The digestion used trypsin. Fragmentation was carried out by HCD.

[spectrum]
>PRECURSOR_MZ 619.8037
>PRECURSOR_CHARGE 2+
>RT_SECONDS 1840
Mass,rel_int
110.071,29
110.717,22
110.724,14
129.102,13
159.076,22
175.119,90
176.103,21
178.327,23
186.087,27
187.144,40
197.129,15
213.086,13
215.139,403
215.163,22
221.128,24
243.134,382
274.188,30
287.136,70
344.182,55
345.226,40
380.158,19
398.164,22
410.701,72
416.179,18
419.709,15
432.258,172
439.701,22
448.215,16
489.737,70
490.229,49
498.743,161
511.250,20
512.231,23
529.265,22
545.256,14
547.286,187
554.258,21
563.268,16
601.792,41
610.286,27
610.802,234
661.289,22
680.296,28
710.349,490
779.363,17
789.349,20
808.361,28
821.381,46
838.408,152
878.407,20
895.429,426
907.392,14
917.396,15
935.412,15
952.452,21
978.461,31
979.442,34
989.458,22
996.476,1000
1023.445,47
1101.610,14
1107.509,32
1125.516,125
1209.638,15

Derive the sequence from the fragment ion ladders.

Taking the precursor at m/z 619.8037 with its charge of 2+, we get a neutral mass of 1237.593 Da.

y series | from C-terminus | start H2O + H+ (19.018):
y1 175.119: +156.101 = R
y2 274.188: +99.069 = V
y3 345.226: +71.038 = A
y4 432.258: +87.032 = S
y5 547.286: +115.028 = D
y6 710.349: +163.063 = Y
y7 838.408: +128.059 = Q
y8 895.429: +57.021 = G
y9 996.476: +101.047 = T
y10 1125.516: +129.040 = E
From the final y ion to the whole peptide (MH+): 113.08 = L/I

We read the b series from the N-terminus, starting from a proton (1.007):
b2 243.134: +242.127 = a gap that fits E + L/I, or K + N (order open)
b3 344.182: +101.048 = T
b5 529.265: +185.083 = a gap that fits A + N, or G + Q (order open)

The peptide assignment is LETGQYDSAVR, for which the calculated mass is 1237.594 Da. These steps cannot tell L from I.

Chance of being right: 99%
Peak identities: 159.076 [internal TG] | 175.119 [y1] | 186.087 [internal GQ] | 215.139 [a2] | 243.134 [b2] | 274.188 [y2] | 287.136 [internal TGQ] | 344.182 [b3] | 345.226 [y3] | 410.701 [y7-H2O 2+] | 416.179 [internal ETGQ] | 419.709 [y7 2+] | 432.258 [y4] | 439.701 [y8-NH3 2+] | 448.215 [y8 2+] | 489.737 [y9-H2O 2+] | 490.229 [y9-NH3 2+] | 498.743 [y9 2+] | 511.250 [b5-H2O] | 512.231 [b5-NH3] | 529.265 [b5] | 547.286 [y5] | 554.258 [y10-H2O 2+] | 563.268 [y10 2+] | 610.802 [p-H2O 2+] | 710.349 [y6] | 789.349 [b7-H2O] | 821.381 [y7-NH3] | 838.408 [y7] | 878.407 [y8-NH3] | 895.429 [y8] | 978.461 [y9-H2O] | 979.442 [y9-NH3] | 996.476 [y9] | 1107.509 [y10-H2O] | 1125.516 [y10]